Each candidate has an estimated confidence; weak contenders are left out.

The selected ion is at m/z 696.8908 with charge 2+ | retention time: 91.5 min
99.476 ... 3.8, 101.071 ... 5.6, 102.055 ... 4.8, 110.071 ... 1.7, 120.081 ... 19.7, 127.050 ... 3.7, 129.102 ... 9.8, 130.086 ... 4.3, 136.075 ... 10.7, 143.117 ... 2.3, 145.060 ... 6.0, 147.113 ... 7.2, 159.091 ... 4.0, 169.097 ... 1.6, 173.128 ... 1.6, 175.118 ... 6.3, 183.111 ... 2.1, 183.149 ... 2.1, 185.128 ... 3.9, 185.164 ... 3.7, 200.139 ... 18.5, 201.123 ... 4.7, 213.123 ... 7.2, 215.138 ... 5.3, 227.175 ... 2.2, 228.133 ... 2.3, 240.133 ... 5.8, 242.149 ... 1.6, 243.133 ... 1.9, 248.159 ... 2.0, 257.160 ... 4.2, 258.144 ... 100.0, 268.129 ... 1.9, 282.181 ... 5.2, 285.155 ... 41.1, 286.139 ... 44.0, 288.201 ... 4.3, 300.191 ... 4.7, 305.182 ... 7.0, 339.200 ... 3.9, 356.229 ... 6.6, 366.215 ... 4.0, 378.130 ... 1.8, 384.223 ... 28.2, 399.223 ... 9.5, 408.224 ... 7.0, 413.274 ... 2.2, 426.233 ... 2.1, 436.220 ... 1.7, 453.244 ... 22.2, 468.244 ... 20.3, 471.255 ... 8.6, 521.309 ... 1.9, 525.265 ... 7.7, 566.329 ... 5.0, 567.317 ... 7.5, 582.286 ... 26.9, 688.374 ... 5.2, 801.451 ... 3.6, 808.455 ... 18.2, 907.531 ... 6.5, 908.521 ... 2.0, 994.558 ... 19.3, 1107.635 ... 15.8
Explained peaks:
  147.113 y1 +K
  248.159 y2 +T
  305.182 y3 +G
  468.244 y4 +Y
  525.265 y5 +G
  582.286 y6 +G
  808.455 y8 +IL
  907.531 y9 +V
  994.558 y10 +S
  1107.635 y11 +L
  286.139 b2 +D[Carbamidomethyl]I
  399.223 b3 +L
  129.102 y1-18
  130.086 y1-17
  268.129 b2-18
  567.317 b5-18
  145.060 a1
  258.144 a2
  688.374 prec-17^2+
  173.128 LS-28 internal
  183.111 LS-18 internal
  201.123 LS internal
  227.175 IL internal
  228.133 LGG internal
  282.181 LSV-18 internal
  300.191 LSV internal
  413.274 ILSV internal
  136.075 immonium Y
Possible identities:
1. D[Carbamidomethyl]ILSVILGGYGTK	tentative
2. [Carbamidomethyl]-DILSVILGGYGTK	doubtful
Measured neutral mass: 1391.767 Da

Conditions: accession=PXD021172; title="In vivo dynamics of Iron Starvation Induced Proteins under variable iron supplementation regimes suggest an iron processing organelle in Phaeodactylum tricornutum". The sample derives from Phaeodactylum tricornutum. The digest was prepared with trypsin. The measurements were made on Q Exactive Plus.